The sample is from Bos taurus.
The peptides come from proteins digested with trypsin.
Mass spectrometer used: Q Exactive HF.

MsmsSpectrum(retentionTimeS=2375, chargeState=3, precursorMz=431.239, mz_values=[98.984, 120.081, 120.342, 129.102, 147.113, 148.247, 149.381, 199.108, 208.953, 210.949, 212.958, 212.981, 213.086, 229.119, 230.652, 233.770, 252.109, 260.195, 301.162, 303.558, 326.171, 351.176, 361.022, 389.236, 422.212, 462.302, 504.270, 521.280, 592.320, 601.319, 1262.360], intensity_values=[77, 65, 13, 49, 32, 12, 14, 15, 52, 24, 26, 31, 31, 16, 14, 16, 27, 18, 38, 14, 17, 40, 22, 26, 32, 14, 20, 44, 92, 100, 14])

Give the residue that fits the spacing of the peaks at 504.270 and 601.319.
Subtraction gives 97.049, which matches the residue mass of proline (P) (97.053).

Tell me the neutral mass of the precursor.
The m/z less the proton mass (1.00728), all multiplied by 3, is 1290.695 Da.

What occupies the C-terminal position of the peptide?
Lysine (K)

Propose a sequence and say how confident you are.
{"NHVAVAVPDLEK": "99%"}

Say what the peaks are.
129.102 = y1-H2O, 147.113 = y1, 213.086 = internal-PD, 229.119 = internal-DL, 252.109 = b2, 301.162 = y5 2+, 326.171 = internal-PDL, 351.176 = b3, 389.236 = y3, 422.212 = b4, 504.270 = y4, 521.280 = b5, 592.320 = b6, 601.319 = y5